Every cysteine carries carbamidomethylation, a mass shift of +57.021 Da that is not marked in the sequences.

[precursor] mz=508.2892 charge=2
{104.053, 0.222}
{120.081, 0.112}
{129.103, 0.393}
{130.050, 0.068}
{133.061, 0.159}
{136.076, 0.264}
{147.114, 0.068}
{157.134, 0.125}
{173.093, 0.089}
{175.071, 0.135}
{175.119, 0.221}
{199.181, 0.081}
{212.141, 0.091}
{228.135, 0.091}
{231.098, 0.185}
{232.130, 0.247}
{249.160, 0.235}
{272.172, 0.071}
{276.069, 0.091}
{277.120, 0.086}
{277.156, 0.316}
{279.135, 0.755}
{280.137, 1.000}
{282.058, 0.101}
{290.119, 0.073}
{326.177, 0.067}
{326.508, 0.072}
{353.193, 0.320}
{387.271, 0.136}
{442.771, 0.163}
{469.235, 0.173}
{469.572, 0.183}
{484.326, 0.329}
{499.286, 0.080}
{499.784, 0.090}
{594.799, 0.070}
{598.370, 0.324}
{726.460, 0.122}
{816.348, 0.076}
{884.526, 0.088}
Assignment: MGTKNPIVR 99%
Modifications: none | Intensity explained: 24% | Bonds covered: 6 of 8 | Protein: Protein MULTIPLE CHLOROPLAST DIVISION SITE 1 (AXG93_3242s1170, A0A176WJG0) | Position in protein: 245-253 | Organism: Marchantia polymorpha | Observed mass: 1014.564 Da
Marked peaks: 104.053 imm(M), 175.119 y1, 290.119 b3, 387.271 y3, 442.771 y8^2, 484.326 y4, 499.286 precursor-18^2, 499.784 precursor-17^2, 598.370 y5, 726.460 y6, 884.526 y8

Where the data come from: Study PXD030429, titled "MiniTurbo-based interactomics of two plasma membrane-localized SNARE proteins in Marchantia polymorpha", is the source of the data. The biological source of the sample is Marchantia polymorpha. Streptavidin or Myc-Trap pulldown, on-bead trypsin digestion, stage-tip desalting; nanoLC C18 (EASY-nLC) coupled to Q Exactive (Plus), DDA Top10/Top15 HCD. Cleavage enzyme: trypsin. The spectra come from Q Exactive, and fragmentation was by HCD.